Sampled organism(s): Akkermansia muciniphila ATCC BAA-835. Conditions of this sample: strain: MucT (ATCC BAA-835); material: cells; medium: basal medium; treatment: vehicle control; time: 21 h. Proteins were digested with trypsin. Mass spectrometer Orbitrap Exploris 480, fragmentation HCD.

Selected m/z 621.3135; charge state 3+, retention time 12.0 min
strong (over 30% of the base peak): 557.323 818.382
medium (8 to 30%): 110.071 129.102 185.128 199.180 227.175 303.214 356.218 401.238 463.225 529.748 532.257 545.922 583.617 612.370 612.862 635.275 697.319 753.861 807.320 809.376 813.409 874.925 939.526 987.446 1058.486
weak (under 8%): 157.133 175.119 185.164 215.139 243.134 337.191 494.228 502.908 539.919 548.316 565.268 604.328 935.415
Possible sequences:
* ILELSQDKKGDGN(+0.98)GSSGR - 98%
Chemical formula: C75H128N24O31
Matched intensity: 50%
Bonds covered: 10 of 17
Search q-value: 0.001
Protein match: Uncharacterized protein (Amuc_2112, B2UPP3)
Order taken from the database: S5-D7, G10-D11, G12-N13, G14-G17
Fragment matches: 175.119 (y1) | 199.180 (a2) | 215.139 (internal-LE-CO) | 227.175 (b2) | 243.134 (internal-LE) | 356.218 (b3) | 463.225 (y5) | 502.908 (y15(3+)) | 532.257 (y11(2+)) | 545.922 (y16(3+)) | 583.617 (y17(3+)) | 635.275 (y7) | 697.319 (y14(2+)) | 753.861 (y15(2+)) | 807.320 (y9) | 809.376 (y16-H2O(2+)) | 818.382 (y16(2+)) | 874.925 (y17(2+)) | 935.415 (y10)